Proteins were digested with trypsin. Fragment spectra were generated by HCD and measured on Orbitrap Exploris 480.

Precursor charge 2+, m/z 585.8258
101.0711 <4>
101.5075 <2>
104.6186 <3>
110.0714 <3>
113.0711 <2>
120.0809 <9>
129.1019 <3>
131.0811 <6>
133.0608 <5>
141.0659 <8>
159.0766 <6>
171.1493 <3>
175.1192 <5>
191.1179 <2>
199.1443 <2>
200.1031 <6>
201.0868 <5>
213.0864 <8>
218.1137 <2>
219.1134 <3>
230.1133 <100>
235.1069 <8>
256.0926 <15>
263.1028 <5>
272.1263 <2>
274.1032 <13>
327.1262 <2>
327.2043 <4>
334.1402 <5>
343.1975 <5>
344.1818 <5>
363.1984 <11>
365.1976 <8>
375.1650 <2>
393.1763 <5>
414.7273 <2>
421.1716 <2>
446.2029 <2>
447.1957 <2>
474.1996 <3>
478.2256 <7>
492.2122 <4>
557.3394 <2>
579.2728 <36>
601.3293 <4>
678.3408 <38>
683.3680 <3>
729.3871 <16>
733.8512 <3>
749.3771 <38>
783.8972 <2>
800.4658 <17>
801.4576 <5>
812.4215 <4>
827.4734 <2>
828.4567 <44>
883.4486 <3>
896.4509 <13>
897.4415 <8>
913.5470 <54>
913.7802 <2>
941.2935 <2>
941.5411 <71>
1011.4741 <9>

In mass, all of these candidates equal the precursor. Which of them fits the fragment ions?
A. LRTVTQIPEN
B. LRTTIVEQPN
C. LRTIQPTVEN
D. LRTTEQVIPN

D, that is, LRTTEQVIPN. Count the b and y ions that match: 1 for A, 3 for B, 1 for C and 9 for D.

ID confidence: 0.99
Annotation:
y1 133.0608
y2 230.1133
y3 343.1975
b5 601.3293
b6 729.3871
b6++ 365.1976
b7 828.4567
b7++ 414.7273
b8 941.5411
y2-NH3 213.0864
y8-H2O 883.4486
a7 800.4658
a8 913.5470
imm. Q 101.0711
Likely interfering peptide: GTDFAVTDTSR [z=2] - b2 159.0766, y1 175.1192, b3 274.1032, y3 363.1984, b4 421.1716, y4 478.2256, b5 492.2122, y5 579.2728, y6 678.3408, y7 749.3771, y8 896.4509, y9 1011.4741